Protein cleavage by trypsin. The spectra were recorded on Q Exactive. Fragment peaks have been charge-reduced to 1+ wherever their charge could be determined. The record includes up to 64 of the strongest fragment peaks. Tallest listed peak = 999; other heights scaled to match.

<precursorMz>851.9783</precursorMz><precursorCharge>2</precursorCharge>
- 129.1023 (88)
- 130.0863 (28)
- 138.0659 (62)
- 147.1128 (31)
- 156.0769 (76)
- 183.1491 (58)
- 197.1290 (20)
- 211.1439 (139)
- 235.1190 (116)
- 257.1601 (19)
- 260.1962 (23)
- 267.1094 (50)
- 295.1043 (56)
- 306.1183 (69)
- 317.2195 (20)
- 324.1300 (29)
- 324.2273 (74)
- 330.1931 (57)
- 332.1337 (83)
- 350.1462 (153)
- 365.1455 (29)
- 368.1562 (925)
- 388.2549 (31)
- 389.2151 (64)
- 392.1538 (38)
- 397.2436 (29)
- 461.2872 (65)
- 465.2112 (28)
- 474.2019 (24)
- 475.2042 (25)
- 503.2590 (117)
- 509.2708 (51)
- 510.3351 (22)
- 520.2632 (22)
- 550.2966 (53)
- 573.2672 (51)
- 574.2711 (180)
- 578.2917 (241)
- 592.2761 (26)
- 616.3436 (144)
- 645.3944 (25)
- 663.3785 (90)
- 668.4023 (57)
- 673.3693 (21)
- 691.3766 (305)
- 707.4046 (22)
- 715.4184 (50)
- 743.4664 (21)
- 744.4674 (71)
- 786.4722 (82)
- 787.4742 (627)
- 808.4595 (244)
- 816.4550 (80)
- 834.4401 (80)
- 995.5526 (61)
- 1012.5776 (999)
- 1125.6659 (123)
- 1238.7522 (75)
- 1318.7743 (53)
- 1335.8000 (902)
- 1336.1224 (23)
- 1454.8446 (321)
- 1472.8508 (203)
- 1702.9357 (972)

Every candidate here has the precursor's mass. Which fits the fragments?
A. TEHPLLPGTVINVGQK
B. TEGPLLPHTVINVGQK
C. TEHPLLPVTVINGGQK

TEHPLLPVTVINGGQK, option C.

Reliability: 99%
What each peak is:
- 1012.5776: y10
- 368.1562: b3
- 1335.8000: y13
- 1454.8446: y14-H2O
- 691.3766: b6
- 578.2917: b5
- 1472.8508: y14
- 350.1462: b3-H2O
- 616.3436: y6
- 211.1439: internal PL
- 1125.6659: y11
- 503.2590: y5
- 235.1190: internal HP
- 663.3785: a6
- 129.1023: y1-H2O
- 816.4550: y8
- 1238.7522: y12
- 324.2273: internal PLL
- 461.2872: internal HPLL
- 389.2151: y4
- 995.5526: y10-NH3
- 183.1491: internal PL-CO
- 668.4023: y13^2+
- 550.2966: a5
- 1318.7743: y13-NH3
- 267.1094: internal EH
- 715.4184: y7
- 147.1128: y1
- 397.2436: internal PVTV
- 465.2112: b4
- 130.0863: y1-NH3
- 673.3693: b6-H2O
- 197.1290: internal PV
- 257.1601: y2-H2O